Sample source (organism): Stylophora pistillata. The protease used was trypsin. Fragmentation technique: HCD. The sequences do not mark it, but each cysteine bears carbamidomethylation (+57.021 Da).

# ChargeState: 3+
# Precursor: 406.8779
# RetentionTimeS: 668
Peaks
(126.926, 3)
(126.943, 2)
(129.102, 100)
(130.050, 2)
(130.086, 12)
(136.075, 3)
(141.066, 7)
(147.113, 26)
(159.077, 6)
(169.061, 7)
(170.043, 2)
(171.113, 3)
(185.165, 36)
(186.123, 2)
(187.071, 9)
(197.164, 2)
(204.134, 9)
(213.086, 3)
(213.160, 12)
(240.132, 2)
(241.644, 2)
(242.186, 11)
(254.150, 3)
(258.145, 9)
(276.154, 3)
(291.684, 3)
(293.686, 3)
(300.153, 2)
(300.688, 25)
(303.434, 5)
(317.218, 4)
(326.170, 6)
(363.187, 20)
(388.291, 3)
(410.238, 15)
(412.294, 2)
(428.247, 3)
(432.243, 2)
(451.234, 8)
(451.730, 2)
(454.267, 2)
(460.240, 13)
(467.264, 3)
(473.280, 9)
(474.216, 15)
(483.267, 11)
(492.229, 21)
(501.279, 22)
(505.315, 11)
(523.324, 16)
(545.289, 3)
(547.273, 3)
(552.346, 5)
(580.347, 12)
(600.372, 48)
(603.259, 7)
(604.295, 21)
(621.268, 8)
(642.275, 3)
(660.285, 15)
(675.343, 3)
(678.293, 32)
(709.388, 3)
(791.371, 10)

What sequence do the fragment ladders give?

The precursor ion (m/z 406.8779, charge 3+) has a neutral mass of 1217.612 Da.

Reading from the C-terminal end, the y series starts at water plus a proton (19.018):
y1 147.113: +128.095 = K
y2 276.154: +129.041 = E
y3 363.187: +87.033 = S
y4 492.229: +129.042 = E
y5 621.268: +129.039 = E
y6 678.293: +57.025 = G
y7 791.371: +113.078 = L/I
From the last y ion to the intact peptide (MH+): 427.25 = residues left unassigned

In the b series, reading runs from the N-terminus and begins at a proton (1.007):
b? 187.071: +186.064 = a gap, perhaps W, or A + D, or E + G
b? 300.153: +113.082 = L/I
b? 428.247: +128.094 = K

From these steps alone: {186.064}LKLGEESEK. I and L are not distinguished.

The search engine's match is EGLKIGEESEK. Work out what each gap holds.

186.064 Da is EG, whose residues add up to 186.064.
The peptide's calculated mass is 1217.614 Da.

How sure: firm
Ions assigned:
y1-H2O 129.102
y6 678.293
y1 147.113
y4 492.229
y3 363.187
b5-H2O 523.324
y6-H2O 660.285
y4-H2O 474.216
b4-H2O 410.238
y8^2 460.240
y1-NH3 130.086
b6-H2O 580.347
internal LK 242.186
y7 791.371
y2-H2O 258.145
b2 187.071
y5 621.268
y8-H2O^2 451.234
b2-H2O 169.061
y5-H2O 603.259
a2 159.077
b4 428.247
b7-H2O 709.388
y10^2 545.289
internal GL 171.113
y2 276.154
y8-NH3^2 451.730
b3 300.153
internal GLKI 412.294